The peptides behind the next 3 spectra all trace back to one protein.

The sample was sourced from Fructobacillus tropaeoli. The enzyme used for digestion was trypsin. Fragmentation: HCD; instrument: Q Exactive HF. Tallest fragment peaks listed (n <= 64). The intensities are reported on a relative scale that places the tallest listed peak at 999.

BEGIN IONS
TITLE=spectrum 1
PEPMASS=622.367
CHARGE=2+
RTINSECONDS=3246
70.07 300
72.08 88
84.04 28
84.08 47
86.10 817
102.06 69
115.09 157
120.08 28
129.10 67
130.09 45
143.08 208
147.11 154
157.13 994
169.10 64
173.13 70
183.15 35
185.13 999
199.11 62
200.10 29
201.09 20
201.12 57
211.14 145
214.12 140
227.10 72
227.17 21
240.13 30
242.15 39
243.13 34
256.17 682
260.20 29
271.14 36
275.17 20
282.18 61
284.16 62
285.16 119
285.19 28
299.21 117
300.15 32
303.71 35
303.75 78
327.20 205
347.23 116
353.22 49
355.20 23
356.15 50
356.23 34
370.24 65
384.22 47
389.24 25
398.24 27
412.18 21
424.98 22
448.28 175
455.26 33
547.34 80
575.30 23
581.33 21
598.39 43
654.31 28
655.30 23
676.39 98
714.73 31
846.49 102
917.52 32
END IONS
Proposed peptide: ALAAAGLEVTSIK
Chance of being right: 99%
Also possible: none in contention
Peak labels: 72.08 imm. V, 84.04 imm. E-H2O, 84.08 imm. K-NH3, 86.10 imm. L/I, 102.06 imm. E, 115.09 internal-AA-CO, 129.10 y1-H2O, 130.09 y1-NH3, 143.08 internal-AA, 147.11 y1, 157.13 a2, 173.13 internal-VT-CO, 185.13 b2, 200.10 internal-AAG, 201.12 internal-VT, 214.12 internal-AAA, 242.15 internal-AGL, 243.13 internal-LE, 256.17 b3, 260.20 y2, 271.14 internal-AAAG, 299.21 a4, 300.15 internal-GLE, 327.20 b4, 347.23 y3, 370.24 a5, 398.24 b5, 448.28 y4, 455.26 b6, 547.34 y5, 676.39 y6, 846.49 y8, 917.52 y9

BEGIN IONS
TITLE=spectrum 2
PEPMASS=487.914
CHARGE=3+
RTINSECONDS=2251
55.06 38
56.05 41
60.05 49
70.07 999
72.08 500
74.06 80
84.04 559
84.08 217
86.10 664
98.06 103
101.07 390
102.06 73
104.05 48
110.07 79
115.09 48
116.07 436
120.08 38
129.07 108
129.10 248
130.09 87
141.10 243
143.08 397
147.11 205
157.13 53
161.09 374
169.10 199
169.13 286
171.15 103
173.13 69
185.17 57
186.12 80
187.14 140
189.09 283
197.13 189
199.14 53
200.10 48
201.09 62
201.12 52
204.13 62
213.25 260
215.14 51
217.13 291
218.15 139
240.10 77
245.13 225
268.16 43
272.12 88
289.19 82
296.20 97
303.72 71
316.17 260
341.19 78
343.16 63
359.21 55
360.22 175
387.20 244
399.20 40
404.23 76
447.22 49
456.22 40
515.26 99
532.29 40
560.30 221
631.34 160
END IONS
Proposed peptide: STPFAAQQAAEAAAK
Chance of being right: 99%
Also possible: none in contention
Peak labels: 60.05 a1, 70.07 imm. P, 74.06 y1++, 84.04 imm. E-H2O, 84.08 imm. K-NH3, 101.07 imm. Q, 102.06 imm. E, 120.08 imm. F, 129.10 y1-H2O, 130.09 y1-NH3, 147.11 y1, 161.09 a2, 189.09 b2, 201.12 y2-NH3, 218.15 y2, 272.12 internal-AAE, 289.19 y3, 316.17 internal-PFA, 343.16 internal-AAEA, 360.22 y4, 387.20 internal-PFAA, 399.20 internal-AAQQ, 515.26 internal-PFAAQ, 560.30 y6, 631.34 y7

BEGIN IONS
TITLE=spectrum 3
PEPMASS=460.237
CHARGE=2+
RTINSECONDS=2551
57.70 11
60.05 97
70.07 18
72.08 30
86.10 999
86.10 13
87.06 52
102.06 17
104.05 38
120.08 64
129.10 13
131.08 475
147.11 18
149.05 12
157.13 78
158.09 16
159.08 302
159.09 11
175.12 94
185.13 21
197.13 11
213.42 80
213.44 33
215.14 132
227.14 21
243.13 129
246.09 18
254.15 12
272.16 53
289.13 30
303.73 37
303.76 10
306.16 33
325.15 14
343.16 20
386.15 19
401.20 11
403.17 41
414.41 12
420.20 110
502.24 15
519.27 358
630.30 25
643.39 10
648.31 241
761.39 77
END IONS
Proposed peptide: SALEVNMR
Chance of being right: 99%
Also possible: none in contention
Peak labels: 60.05 a1, 72.08 imm. V, 86.10 imm. L/I, 87.06 imm. N, 102.06 imm. E, 104.05 imm. M, 131.08 a2, 157.13 internal-AL-CO, 158.09 y1-NH3, 159.08 b2, 175.12 y1, 185.13 internal-AL, 215.14 internal-LE-CO, 243.13 internal-LE, 246.09 internal-NM, 254.15 b3-H2O, 272.16 b3, 289.13 y2-NH3, 306.16 y2, 325.15 internal-EVN-H2O, 343.16 internal-EVN, 401.20 b4, 403.17 y3-NH3, 420.20 y3, 502.24 y4-NH3, 519.27 y4, 630.30 y5-H2O, 648.31 y5, 761.39 y6

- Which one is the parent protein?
  Small ribosomal subunit protein uS11 (rpsK, A0A3F3H9W2).

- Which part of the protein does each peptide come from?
  STPFAAQQAAEAAAK (57-71), SALEVNMR (72-79), ALAAAGLEVTSIK (98-110).

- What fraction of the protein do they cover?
  Out of 128 residues, 36; that is 28%.